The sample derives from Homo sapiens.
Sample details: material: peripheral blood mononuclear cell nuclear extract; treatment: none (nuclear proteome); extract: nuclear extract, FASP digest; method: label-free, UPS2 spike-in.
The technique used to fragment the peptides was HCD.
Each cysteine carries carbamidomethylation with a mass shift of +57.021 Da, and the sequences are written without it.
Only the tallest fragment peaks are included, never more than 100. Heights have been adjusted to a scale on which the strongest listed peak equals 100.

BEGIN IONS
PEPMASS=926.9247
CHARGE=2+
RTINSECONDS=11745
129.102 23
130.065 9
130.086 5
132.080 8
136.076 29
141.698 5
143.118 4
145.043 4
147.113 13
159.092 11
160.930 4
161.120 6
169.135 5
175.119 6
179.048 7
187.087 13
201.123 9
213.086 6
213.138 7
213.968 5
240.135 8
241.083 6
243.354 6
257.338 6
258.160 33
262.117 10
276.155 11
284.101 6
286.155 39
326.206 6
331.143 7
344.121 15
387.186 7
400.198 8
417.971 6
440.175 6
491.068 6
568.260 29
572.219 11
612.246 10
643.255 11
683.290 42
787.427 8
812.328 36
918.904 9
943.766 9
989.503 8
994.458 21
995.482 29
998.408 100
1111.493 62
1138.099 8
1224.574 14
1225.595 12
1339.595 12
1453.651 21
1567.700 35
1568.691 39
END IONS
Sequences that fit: {"VWNNDLLWEDYEEK": "99%"}
Modified residues: none; Molecular formula: C85H117N19O28; Theoretical neutral mass: 1851.8315 Da; Intensity explained: 67%; Bond coverage: 11 of 13; Protein: Bridging integrator 2 (BIN2, Q9UBW5); Location: 103-116; Protein's organism: Homo sapiens; Precursor neutral mass: 1851.835 Da; Order not shown by the fragments: V1-W2, Y11-E12
Assigned peaks:
- y1-H2O, 129.102
- y1-NH3, 130.086
- immonium Y, 136.076
- y1, 147.113
- immonium W, 159.092
- a2, 258.160
- y2, 276.155
- b2, 286.155
- internal NND, 344.121
- y3-H2O, 387.186
- b3, 400.198
- y4, 568.260
- b5-NH3, 612.246
- y5, 683.290
- y6, 812.328
- y7, 998.408
- y8, 1111.493
- y9, 1224.574
- y10, 1339.595
- y11, 1453.651
- y12, 1567.700
- y12 isotope, 1568.691